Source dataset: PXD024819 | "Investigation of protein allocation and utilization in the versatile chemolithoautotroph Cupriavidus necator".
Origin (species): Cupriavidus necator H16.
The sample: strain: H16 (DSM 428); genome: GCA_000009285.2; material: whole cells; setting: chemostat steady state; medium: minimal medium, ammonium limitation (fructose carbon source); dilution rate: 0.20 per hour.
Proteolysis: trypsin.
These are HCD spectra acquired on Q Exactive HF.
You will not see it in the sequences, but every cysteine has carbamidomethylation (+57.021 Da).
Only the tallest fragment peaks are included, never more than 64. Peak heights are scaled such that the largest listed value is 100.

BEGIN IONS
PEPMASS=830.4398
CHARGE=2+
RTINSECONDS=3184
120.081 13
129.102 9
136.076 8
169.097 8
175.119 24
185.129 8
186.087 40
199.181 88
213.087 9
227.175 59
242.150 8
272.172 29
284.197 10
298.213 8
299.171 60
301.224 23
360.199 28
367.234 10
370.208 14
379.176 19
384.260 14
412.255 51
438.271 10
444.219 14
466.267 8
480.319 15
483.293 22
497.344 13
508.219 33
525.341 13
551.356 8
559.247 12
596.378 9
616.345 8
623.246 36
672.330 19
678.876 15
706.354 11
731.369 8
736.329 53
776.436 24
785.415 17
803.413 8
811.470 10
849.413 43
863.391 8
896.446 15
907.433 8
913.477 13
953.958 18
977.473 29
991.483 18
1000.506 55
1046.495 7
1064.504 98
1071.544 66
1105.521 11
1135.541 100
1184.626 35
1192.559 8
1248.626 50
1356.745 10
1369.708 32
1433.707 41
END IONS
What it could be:
  LIGQLASQILDEGM(ox)R (99%)
Formula: C70H122N20O24S | Precursor mass error: -0.7 ppm | Explained intensity: 76% | Backbone bonds with an ion: 12 of 14 | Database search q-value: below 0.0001 | Protein: Type VI secretion system contractile sheath large subunit (tssC, Q0JYF9) | Position in protein: 51-65 | Taxon: Cupriavidus necator | Measured neutral mass: 1658.865 Da
Matched peaks: y1 at 175.119; int LA at 185.129; int GQ at 186.087; a2 at 199.181; b2 at 227.175; int QL at 242.150; b3 at 284.197; int IGQ at 299.171; int GQLA at 370.208; y3 at 379.176; a4 at 384.260; b4 at 412.255; y4-64 at 444.219; a5 at 497.344; y4 at 508.219; b5 at 525.341; y5-64 at 559.247; b6 at 596.378; y5 at 623.246; y6-64 at 672.330; y6 at 736.329; y7-64 at 785.415; b8 at 811.470; y7 at 849.413; y8-64 at 913.477; y8 at 977.473; y9-64 at 1000.506; y9-18 at 1046.495; y9 at 1064.504; y10-64 at 1071.544; y10 at 1135.541; y11-64 at 1184.626; y11 at 1248.626; y13-64 at 1369.708; y13 at 1433.707